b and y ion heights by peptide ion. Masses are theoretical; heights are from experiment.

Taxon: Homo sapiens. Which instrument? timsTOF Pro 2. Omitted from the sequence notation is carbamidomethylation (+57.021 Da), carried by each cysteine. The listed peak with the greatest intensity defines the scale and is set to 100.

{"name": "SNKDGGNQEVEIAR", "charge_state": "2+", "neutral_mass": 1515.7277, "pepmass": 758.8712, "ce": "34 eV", "masses": [445.204, 488.283, 502.226, 844.452, 1015.517, 1029.460, 1072.538], "heights": [67.6, 37.8, 91.9, 93.3, 100.0, 79.7, 87.8], "ann": ["b4", "y4", "b5", "y7", "y9", "b10", "y10"]}

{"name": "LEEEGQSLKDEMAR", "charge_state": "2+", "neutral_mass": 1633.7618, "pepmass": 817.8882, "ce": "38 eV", "masses": [243.134, 246.156, 372.177, 377.197, 501.219, 506.239, 558.241, 621.266, 686.299, 749.361, 773.331, 862.445, 886.415, 949.477, 1014.510, 1077.536, 1129.537, 1134.557, 1258.580, 1263.600, 1389.620, 1392.642, 1460.657, 1521.685], "heights": [40.4, 15.6, 49.6, 32.6, 35.3, 100.0, 21.1, 69.7, 21.8, 67.9, 18.0, 44.5, 18.9, 96.6, 10.9, 28.4, 23.3, 59.1, 13.5, 24.0, 5.9, 25.6, 8.3, 1.2], "ann": ["b2", "y2", "b3", "y3", "b4", "y4", "b5", "y5", "b6", "y6", "b7", "y7", "b8", "y8", "b9", "y9", "b10", "y10", "b11", "y11", "b12", "y12", "b13", "y13"]}

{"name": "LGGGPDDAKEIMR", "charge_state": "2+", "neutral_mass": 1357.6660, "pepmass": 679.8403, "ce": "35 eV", "masses": [419.243, 612.262, 676.381, 747.418, 811.394, 862.445, 977.472, 1053.521, 1245.589], "heights": [58.3, 81.7, 100.0, 88.3, 16.7, 88.3, 78.3, 41.7, 85.0], "ann": ["y3", "b7", "y5", "y6", "b9", "y7", "y8", "b11", "y12"]}

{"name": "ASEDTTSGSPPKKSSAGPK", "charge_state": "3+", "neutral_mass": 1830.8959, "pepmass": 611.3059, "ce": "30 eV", "masses": [244.166, 403.146, 498.795, 614.338, 664.862, 674.383, 772.899, 837.421, 880.937, 1328.717], "heights": [100.0, 84.3, 96.6, 96.6, 95.5, 39.3, 84.3, 46.1, 51.7, 58.4], "ann": ["y2", "b4", "y10++", "y13++", "y14++", "y7", "y16++", "y17++", "y18++", "y14"]}

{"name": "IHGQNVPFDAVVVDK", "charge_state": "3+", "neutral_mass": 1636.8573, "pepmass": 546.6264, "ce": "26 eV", "masses": [325.174, 361.208, 436.230, 460.277, 495.269, 504.749, 550.273, 559.345, 630.382, 639.336, 649.342, 745.409, 746.394, 892.477, 893.463, 989.530, 1079.527], "heights": [27.4, 39.9, 19.2, 27.4, 51.9, 43.8, 48.1, 19.7, 29.8, 40.9, 100.0, 34.6, 18.8, 45.7, 4.8, 39.9, 20.7], "ann": ["b6++", "y3", "b4", "y4", "y9++", "b9++", "b5", "y5", "y6", "b12++", "b6", "y7", "b7", "y8", "b8", "y9", "b10"]}